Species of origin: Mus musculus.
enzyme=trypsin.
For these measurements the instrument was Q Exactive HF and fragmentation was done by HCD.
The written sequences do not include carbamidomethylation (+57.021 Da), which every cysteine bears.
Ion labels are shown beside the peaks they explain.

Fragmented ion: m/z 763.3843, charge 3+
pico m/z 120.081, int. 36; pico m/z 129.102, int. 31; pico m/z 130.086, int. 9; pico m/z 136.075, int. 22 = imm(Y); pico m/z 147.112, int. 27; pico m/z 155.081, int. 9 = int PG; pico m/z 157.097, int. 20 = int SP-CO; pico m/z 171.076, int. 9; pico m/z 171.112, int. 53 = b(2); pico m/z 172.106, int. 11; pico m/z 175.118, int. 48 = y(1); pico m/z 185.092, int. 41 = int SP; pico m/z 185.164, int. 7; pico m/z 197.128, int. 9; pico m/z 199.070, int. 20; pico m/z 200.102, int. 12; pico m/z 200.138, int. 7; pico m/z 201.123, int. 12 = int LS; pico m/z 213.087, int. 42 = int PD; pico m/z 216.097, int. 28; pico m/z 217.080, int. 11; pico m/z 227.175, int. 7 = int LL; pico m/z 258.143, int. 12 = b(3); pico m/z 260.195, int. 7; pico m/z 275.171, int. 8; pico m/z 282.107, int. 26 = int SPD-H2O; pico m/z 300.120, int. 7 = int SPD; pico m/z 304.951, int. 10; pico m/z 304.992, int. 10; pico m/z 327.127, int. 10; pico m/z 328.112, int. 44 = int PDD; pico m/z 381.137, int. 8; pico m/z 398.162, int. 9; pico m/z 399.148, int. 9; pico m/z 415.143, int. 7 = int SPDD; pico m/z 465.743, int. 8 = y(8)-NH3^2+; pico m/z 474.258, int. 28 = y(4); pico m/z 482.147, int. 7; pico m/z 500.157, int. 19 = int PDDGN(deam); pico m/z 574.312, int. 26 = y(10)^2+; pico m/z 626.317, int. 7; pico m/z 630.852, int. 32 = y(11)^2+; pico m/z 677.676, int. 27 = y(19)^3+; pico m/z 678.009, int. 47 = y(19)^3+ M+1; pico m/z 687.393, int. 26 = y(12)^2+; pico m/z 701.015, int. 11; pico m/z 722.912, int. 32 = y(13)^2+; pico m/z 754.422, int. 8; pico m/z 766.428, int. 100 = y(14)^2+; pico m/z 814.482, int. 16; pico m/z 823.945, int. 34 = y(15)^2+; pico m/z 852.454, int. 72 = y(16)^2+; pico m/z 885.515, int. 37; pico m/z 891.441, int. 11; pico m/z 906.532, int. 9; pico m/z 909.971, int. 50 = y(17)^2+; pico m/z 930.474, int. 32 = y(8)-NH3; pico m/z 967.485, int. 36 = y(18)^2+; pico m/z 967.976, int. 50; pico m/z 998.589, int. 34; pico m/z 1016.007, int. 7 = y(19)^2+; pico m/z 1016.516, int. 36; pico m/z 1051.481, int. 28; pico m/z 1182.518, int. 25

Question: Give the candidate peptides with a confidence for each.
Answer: LGSPDDGN(deam)SALLSLPGYRPTTR (high)